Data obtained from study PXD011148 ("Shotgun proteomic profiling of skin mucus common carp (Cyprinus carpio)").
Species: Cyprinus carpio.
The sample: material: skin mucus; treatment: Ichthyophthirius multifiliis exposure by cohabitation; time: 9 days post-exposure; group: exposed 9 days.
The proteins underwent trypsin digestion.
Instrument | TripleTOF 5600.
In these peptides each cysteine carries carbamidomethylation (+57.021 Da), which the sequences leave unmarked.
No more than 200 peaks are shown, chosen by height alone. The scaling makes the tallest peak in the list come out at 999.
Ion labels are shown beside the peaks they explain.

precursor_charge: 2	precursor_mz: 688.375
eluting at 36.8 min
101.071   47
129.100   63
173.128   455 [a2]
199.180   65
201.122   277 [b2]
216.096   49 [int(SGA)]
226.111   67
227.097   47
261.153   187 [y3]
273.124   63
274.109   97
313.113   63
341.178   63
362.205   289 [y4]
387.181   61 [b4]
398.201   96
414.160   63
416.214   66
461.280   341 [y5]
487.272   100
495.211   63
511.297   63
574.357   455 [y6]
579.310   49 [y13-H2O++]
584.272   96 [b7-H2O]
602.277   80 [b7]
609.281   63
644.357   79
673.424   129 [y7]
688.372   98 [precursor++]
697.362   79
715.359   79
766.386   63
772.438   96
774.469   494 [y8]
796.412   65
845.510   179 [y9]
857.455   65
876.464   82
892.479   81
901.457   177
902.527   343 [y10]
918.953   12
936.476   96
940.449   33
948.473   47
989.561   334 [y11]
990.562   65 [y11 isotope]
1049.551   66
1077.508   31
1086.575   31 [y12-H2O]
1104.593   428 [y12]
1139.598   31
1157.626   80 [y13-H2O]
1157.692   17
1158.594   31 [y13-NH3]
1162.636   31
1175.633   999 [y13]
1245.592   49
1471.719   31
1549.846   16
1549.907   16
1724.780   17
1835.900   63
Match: SIADSGATVIVTGGK
Assignment confidence: 99%
PTMs: none | Monoisotopic mass: 1374.7355 Da | Bond coverage: 11 of 14 | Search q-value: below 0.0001 | Protein: T-complex protein 1 subunit theta (LOC109097668, A0A8C1GJR6) | Location: 282-296 | Taxon: Cyprinus carpio | Neutral mass: 1374.735 Da | Residues whose order the peaks leave open: S1-I2, G13-K15